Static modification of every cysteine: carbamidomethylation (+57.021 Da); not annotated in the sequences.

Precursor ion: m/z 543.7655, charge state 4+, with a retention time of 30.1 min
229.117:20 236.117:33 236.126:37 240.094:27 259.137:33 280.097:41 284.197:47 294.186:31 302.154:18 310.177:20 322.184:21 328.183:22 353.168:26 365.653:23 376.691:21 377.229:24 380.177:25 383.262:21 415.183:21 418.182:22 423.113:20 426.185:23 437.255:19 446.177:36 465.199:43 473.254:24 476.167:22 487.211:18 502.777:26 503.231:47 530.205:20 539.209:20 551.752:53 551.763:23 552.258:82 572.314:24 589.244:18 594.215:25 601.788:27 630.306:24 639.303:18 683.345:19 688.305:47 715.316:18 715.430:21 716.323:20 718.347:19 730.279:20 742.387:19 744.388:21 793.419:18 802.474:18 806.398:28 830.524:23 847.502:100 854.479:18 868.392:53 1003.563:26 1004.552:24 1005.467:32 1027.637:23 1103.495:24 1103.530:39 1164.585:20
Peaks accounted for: y8++ at 551.752 | y6 at 868.392 | b7 at 688.305 | y7++ at 503.231 | y2-NH3 at 259.137 | y7 at 1005.467 | y5++ at 353.168 | y6-NH3++ at 426.185 | b5 at 476.167 | b6 at 589.244
Rank 1: DGSTDLVLIGVPHYYEHTR
Estimated probability: 90%
PTMs: none
Mass error: -14.6 ppm
Intensity explained: 20%
Backbone bonds with an ion: 7 of 18
Order taken from the database: D1-D5, L8-V11, Y15-R19

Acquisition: The sample was sourced from Mus musculus. The study asks how macrophage metabolism and proteome are reprogrammed in two mouse models of beta-globin disorders: Berkeley sickle cell mice (Berk-ss) and beta-thalassemia mice (Hbbth3/+). Both are compared with background C57BL6/J mice. Spleen macrophages, liver macrophages and peripheral blood mononuclear cells were profiled by metabolomics and proteomics. Recorded for this sample: material: spleen macrophages; health: beta-thalassemia; genotype: Hbbth3/+ (heterozygous beta1/beta2 globin deletion). The digest was prepared with trypsin. The spectra were recorded on timsTOF Pro 2.